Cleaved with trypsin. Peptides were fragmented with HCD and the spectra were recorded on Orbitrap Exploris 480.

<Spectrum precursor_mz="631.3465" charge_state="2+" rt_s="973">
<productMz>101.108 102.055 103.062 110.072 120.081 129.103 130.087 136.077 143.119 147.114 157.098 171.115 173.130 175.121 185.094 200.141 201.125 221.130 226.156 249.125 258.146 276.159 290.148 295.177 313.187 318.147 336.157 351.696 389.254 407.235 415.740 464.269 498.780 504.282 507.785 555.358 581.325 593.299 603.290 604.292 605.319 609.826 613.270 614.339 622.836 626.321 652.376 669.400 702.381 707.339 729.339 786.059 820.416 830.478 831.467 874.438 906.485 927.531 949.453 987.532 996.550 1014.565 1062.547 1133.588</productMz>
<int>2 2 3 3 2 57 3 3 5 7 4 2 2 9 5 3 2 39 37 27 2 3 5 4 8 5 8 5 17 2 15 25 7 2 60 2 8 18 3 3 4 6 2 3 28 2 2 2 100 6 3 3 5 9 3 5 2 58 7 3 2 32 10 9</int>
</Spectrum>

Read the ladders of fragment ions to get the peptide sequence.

At charge 2+, a precursor m/z of 631.3465 gives a neutral mass of 1260.678 Da.

y ladder as read from the C-terminus, with water plus a proton (19.018) as the base:
y1 147.114: +128.096 = K
y2 276.159: +129.045 = E
y? 593.299: +317.140 = an unread stretch
y? 707.339: +114.040 = N
y? 820.416: +113.077 = L/I
y? 949.453: +129.037 = E
y? 1062.547: +113.094 = L/I
y? 1133.588: +71.041 = A
Mass difference, last y ion to MH+: 128.10 = K

Here is the b series, read from the N-terminus and starting from a proton (1.007):
b2 200.141: +199.134 = a gap (could be A + K, in either order)
b? 555.358: +355.217 = an unread stretch
b? 669.400: +114.042 = N

These singly charged ions give only part of the sequence: KALELN(317.140 Da)EK. L stands for leucine or isoleucine, which have the same mass.

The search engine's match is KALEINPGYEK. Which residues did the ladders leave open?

317.140 Da is PGY, whose residues add up to 317.138.
Whole peptide: calculated 1260.671 Da, measured 1260.678.

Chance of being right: 0.99
Ion assignments:
- a1, 101.108
- immonium E, 102.055
- y1-18, 129.103
- y1-17, 130.087
- immonium Y, 136.077
- y1, 147.114
- b2, 200.141
- y2-18, 258.146
- y2, 276.159
- b5, 555.358
- y5, 593.299
- p-17(2+), 622.836
- b6-17, 652.376
- b6, 669.400
- y6, 707.339
- y7, 820.416
- y8, 949.453
- y9, 1062.547
- y10, 1133.588
Probable second peptide in the scan: TFSPKPTDITR, charge 2, m/z 631.84; its peaks: y1 175.121, b2 249.125, b3 336.157, y3 389.254, y4 504.282, y6 702.381, y7 830.478, b8 874.438, y8 927.531, y9 1014.565